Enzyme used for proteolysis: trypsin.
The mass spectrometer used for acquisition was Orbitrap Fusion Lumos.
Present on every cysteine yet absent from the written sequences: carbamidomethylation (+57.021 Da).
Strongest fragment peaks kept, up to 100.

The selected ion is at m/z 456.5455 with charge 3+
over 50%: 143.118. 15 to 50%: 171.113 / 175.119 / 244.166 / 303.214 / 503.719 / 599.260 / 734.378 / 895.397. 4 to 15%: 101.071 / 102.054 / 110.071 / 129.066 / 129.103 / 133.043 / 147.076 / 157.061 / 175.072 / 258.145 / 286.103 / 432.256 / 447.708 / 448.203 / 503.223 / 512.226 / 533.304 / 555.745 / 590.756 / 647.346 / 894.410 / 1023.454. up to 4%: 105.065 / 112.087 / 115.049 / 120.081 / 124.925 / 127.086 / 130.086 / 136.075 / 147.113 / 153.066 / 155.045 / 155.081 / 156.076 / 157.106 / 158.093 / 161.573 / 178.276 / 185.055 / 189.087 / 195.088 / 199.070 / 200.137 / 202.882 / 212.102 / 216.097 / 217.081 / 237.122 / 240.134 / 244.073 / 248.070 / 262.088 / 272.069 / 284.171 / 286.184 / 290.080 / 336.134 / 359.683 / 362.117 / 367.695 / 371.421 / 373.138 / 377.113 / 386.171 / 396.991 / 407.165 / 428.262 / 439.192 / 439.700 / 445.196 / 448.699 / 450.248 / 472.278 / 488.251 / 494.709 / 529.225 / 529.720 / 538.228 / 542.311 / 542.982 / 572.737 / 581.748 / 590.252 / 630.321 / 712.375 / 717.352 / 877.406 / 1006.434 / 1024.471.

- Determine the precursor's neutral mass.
  First m/z − 1.00728, then × 3: 1366.615 Da.

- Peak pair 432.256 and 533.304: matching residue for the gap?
  Here the gap is 101.048, a match for threonine (T) with its residue mass of 101.048.

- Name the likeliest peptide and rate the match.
  GLSSQ(deam)CSNTEKR (prob. 99%)

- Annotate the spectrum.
  - a2, 143.118
- y6, 734.378
- y10^2, 599.260
- b2, 171.113
- y2, 303.214
- y1, 175.119
- y8-17^2, 503.719
- y9^2, 555.745
- y7, 894.410
- y8-18^2, 503.223
- y4, 533.304
- y5, 647.346
- y8^2, 512.226
- int(SS), 175.072
- int(SS-28), 147.076
- y7^2, 447.708
- y8, 1023.454
- int(SS-18), 157.061
- y3, 432.256
- imm(E), 102.054
- b3, 258.145
- imm(C(cam)), 133.043
- y6-17, 717.352
- y8-17, 1006.434
- int(SQ(deam)-28), 189.087
- y6^2, 367.695
- y7-17^2, 439.192
- int(NT), 216.097
- y10-18^2, 590.252
- y5-17, 630.321
- int(SQ(deam)), 217.081
- int(SQ(deam)-18), 199.070
- b3-18, 240.134
- int(Q(deam)C), 290.080
- int(SQ(deam)C), 377.113
- int(Q(deam)C-28), 262.088
- imm(R-17), 112.087
- y1-17, 158.093
- y2-17, 286.184
- y1-18, 157.106
- int(CS), 248.070

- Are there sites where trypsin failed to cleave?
  Yes; the enzyme missed 1, after K11.

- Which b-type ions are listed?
  b2 and b3.